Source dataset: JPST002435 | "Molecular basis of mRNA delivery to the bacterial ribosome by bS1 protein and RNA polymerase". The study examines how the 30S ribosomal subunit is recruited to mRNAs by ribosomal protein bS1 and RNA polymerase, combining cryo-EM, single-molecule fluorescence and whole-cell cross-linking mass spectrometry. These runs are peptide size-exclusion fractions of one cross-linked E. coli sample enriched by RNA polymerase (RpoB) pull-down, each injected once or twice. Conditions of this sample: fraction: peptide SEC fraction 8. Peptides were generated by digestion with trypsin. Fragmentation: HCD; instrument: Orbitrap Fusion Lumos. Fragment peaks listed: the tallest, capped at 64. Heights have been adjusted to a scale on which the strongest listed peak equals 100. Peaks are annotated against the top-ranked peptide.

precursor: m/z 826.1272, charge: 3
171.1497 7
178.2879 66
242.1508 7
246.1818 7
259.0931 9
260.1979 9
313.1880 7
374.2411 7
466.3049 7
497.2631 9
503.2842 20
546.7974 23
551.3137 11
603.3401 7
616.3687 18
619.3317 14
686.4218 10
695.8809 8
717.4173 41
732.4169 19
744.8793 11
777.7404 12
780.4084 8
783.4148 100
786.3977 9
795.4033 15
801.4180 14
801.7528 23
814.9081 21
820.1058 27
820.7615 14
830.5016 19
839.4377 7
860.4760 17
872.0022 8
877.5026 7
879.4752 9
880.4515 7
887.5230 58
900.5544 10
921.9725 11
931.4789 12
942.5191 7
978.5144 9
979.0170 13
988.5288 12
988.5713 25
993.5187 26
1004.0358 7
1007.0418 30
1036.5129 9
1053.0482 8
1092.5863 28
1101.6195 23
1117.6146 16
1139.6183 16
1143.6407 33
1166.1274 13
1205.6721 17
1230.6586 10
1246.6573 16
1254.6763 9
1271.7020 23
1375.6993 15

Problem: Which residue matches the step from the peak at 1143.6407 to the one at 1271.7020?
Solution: Observed 128.0613, residue mass 128.0586, matched to glutamine (Q).

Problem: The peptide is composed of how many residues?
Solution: Residues: 22.

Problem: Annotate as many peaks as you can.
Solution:
260.1979: y2 +IK
686.4218: y6
900.5544: y8 +TL
1143.6407: y11 +GDA
1271.7020: y12 +Q
780.4084: b6
879.4752: b7 +V
993.5187: b8 +N
497.2631: b8²⁺
1092.5863: b9 +V
546.7974: b9²⁺
1205.6721: b10 +I
603.3401: b10²⁺
695.8809: b12²⁺ +QG
839.4377: b15²⁺ +DAT
1254.6763: y12-NH3
1053.0482: y19-NH3²⁺
744.8793: b13-NH3²⁺
313.1880: internal VNV

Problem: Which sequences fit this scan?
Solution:
- RVVYDFVNVIQGDATLNQALIK - almost certain

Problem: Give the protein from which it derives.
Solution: Septum site-determining protein MinD (minD, P0AEZ5), residues 55 to 76.

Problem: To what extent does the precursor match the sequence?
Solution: From the calculated m/z, 826.1235, an error of +4.5 ppm follows.

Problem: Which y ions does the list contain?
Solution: y2, y6, y8, y11 and y12.